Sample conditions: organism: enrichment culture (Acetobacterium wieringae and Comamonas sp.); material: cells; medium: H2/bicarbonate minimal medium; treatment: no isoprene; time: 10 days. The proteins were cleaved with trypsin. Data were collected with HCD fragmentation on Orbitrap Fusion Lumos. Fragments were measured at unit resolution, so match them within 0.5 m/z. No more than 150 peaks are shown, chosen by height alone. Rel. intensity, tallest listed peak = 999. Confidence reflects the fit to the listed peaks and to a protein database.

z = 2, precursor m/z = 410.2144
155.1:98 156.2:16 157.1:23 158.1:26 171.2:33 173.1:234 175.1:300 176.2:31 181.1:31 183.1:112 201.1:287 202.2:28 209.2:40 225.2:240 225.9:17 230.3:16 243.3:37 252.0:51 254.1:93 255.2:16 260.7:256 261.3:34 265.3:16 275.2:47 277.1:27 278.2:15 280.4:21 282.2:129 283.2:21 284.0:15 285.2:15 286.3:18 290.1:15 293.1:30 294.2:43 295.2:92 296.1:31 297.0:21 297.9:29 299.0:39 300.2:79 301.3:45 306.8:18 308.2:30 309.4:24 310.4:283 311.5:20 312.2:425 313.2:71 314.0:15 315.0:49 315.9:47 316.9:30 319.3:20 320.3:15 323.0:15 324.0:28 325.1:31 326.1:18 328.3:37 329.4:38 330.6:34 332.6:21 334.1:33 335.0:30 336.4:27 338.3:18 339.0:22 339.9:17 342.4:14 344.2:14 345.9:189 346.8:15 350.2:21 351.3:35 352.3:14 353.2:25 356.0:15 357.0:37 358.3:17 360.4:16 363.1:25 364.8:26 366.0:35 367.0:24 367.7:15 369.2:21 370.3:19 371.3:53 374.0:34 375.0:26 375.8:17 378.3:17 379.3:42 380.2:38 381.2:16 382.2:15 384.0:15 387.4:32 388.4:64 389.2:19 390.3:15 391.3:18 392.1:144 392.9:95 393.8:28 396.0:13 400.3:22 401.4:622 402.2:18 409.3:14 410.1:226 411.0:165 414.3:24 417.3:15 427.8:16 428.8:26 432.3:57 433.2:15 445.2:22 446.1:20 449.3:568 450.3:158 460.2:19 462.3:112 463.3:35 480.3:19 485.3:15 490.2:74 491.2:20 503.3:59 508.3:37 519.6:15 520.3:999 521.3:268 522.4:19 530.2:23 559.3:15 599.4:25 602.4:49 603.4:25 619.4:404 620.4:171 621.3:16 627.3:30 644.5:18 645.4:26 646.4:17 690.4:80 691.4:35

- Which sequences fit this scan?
  1. EAVAHHR	99%

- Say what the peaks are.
  y4 = 520.3, prec-H2O 2+ = 401.4, y3 = 449.3, y2 = 312.2, y5 = 619.4, y1 = 175.1, b2 = 201.1, y5 2+ = 310.4, y4 13C = 521.3, y4 2+ = 260.7, a2 = 173.1, y6 2+ = 345.9, y5 13C = 620.4, y3 13C = 450.3, b3-H2O = 282.2, b2-H2O = 183.1, y2-NH3 = 295.2, y6 = 690.4, b3 = 300.2, b5-H2O = 490.2, y3-NH3 = 432.3, y2-H2O = 294.2, b5 = 508.3, y6 13C = 691.4, b6-H2O = 627.3, b6 = 645.4, b4-H2O = 353.2, b5-H2O 13C = 491.2, y3-NH3 13C = 433.2

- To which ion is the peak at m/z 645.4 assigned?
  The m/z 645.4 peak is b6, meaning the first 6 residues (EAVAHH), charge 1+.